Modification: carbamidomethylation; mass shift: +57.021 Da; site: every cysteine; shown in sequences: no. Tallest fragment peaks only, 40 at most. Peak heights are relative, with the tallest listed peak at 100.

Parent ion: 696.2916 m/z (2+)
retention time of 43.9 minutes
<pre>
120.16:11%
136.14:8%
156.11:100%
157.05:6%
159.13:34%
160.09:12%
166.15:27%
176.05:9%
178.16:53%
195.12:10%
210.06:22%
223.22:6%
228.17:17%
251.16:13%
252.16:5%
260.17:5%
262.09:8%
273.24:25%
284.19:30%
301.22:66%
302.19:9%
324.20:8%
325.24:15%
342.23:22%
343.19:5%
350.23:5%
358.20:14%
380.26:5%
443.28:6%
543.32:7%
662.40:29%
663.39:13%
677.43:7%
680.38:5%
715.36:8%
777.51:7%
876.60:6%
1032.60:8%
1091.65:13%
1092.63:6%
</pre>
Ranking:
1. YHGNAGDSFTWH (almost certain)
PTMs: none | Precursor mass error: -0.3 ppm | Intensity explained: 52% | Cleavages seen: 7 of 11 | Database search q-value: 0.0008
Annotation: 156.11 (y1), 342.23 (y2), 443.28 (y3), 677.43 (y5), 1091.65 (y10), 301.22 (b2), 358.20 (b3), 543.32 (b5), 715.36 (b7), 324.20 (y2-H2O), 325.24 (y2-NH3), 1032.60 (b10-H2O), 273.24 (a2), 120.16 (F immonium), 159.13 (W immonium), 1092.63 (y10 M+1)

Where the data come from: The protease here was trypsin. MS/MS fragmentation: HCD. Low-resolution MS/MS; allow 0.5 m/z on fragment masses.